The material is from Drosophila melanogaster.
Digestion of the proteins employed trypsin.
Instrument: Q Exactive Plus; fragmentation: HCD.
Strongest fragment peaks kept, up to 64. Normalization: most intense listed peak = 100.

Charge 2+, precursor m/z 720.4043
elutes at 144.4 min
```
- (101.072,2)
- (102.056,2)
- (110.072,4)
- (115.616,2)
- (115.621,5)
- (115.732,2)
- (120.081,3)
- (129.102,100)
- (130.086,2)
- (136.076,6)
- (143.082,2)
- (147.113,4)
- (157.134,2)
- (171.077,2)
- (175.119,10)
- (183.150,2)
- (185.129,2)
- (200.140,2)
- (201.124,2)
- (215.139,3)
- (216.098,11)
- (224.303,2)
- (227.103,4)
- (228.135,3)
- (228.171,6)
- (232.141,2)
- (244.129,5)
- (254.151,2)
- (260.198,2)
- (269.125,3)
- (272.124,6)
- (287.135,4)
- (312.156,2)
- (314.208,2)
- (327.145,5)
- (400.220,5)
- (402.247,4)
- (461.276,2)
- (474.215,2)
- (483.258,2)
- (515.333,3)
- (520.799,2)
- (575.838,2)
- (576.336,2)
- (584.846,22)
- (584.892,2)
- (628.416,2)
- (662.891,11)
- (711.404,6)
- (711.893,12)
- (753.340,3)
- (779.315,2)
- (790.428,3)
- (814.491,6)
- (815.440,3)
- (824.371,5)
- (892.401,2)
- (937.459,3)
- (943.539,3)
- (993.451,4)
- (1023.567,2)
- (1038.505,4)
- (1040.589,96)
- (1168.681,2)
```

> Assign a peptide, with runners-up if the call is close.
  N[+0.9840]GVKPEWLIVQR	0.99

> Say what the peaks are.
immonium Q = 101.072 | immonium E = 102.056 | y1 = 175.119 | internal-VQ-CO = 200.140 | internal-PE = 227.103 | internal-VQ = 228.135 | internal-VK = 228.171 | a3 = 244.129 | b3 = 272.124 | b4 = 400.220 | y3 = 402.247 | y4 = 515.333 | y8 2+ = 520.799 | y9-H2O 2+ = 575.838 | y9-NH3 2+ = 576.336 | y9 2+ = 584.846 | y5 = 628.416 | y11 2+ = 662.891 | p-H2O 2+ = 711.404 | p-NH3 2+ = 711.893 | y6 = 814.491 | y7 = 943.539 | y8-NH3 = 1023.567 | y8 = 1040.589 | y9 = 1168.681

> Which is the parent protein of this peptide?
Chromodomain-helicase-DNA-binding protein Mi-2 homolog (Mi-2, O97159), residues 605 to 616; it is shared, with other genes numbering 1.

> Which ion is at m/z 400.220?
The m/z 400.220 peak is b4, meaning the first 4 residues (NGVK), charge 1+.